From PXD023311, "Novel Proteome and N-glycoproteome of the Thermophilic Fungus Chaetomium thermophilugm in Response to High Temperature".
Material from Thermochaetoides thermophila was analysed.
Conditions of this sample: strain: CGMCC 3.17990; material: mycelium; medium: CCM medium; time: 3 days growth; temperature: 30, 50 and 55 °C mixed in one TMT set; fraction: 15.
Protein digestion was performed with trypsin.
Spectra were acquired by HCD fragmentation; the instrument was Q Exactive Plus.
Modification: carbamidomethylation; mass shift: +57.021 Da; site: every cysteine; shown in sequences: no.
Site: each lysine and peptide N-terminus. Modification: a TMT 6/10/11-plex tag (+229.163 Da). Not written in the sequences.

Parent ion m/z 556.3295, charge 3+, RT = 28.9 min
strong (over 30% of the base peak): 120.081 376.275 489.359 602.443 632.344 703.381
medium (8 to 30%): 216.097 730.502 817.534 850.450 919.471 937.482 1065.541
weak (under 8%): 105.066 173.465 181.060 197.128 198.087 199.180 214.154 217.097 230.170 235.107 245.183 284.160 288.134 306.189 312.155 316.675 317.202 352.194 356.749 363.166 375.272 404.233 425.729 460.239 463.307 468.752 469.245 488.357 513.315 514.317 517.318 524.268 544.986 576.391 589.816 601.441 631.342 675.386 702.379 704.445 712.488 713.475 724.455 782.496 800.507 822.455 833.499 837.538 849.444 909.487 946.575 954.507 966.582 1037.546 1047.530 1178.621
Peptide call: SSIDAFSQIIK (99%)
Modified residues: only the fixed ones
Molecular formula: C70[13C]8H129N15[15N]2O22
Theoretical neutral mass: 1665.9707 Da
Precursor mass error: -2.4 ppm
Bond coverage: 10 of 10
Protein: ADP/ATP translocase (CTHT_0015330, G0S1Y8)
Position in protein: 260-270
Stretches of unproven order: none
Fragment ions: 376.275 y1, 489.359 y2, 245.183 y2++, 602.443 y3, 730.502 y4, 817.534 y5, 317.202 b1, 404.233 b2, 517.318 b3, 632.344 b4, 703.381 b5, 850.450 b6, 937.482 b7, 1065.541 b8, 1178.621 b9, 712.488 y4-H2O, 713.475 y4-NH3, 800.507 y5-NH3, 919.471 b7-H2O, 1047.530 b8-H2O, 675.386 a5, 822.455 a6, 909.487 a7, 1037.546 a8, 198.087 int SQ-H2O, 216.097 int SQ, 217.097 int FS-H2O, 235.107 int FS, 363.166 int FSQ, 120.081 imm F, 230.170 intact tag